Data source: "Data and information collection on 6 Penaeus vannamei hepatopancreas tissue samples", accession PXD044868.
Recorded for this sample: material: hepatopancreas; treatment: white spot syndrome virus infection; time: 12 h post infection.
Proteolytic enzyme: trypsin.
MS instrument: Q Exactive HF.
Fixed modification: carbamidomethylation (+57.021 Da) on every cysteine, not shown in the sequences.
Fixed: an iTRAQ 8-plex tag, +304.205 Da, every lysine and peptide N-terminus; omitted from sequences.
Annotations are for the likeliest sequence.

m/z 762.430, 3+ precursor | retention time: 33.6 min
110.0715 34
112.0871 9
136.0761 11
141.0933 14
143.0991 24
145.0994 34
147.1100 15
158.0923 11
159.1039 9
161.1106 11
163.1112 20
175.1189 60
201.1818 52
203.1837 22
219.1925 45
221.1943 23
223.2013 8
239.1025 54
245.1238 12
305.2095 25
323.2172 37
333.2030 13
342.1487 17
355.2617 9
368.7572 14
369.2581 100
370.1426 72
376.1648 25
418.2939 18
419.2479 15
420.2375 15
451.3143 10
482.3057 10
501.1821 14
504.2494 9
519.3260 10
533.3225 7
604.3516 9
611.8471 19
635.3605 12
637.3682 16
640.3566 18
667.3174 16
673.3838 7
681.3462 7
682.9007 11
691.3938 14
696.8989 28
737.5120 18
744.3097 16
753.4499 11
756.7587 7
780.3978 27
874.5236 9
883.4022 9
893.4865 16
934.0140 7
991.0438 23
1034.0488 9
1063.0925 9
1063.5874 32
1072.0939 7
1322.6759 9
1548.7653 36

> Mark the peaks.
175.12 (y1), 504.25 (y4), 667.32 (y5), 780.40 (y6), 893.49 (y7), 1063.59 (y9), 1322.68 (y12), 1548.77 (y14), 737.51 (b1), 369.26 (b1 2+), 482.31 (b3 2+), 611.85 (b6 2+), 640.36 (b7 2+), 696.90 (b8 2+), 753.45 (b9 2+), 158.09 (y1-NH3), 756.76 (prec-NH3 3+), 112.09 (imm R-NH3), 136.08 (imm Y), 305.21 (cleaved tag)

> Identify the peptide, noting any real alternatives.
1. KPESGDGLILYNSQR - almost certain, 99%

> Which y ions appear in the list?
y1, y4, y5, y6, y7, y9, y12 and y14.

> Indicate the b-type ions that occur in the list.
b1, b3, b6, b7, b8 and b9.

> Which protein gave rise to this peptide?
Putative basement membrane-specific heparan sulfate proteoglycan core protein isoform X11 (C7M84_005268, A0A3R7SUV3), residues 1781 to 1795.

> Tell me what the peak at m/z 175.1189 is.
mz=175.1189; ion=y1; description=the last residue (R), charge 1+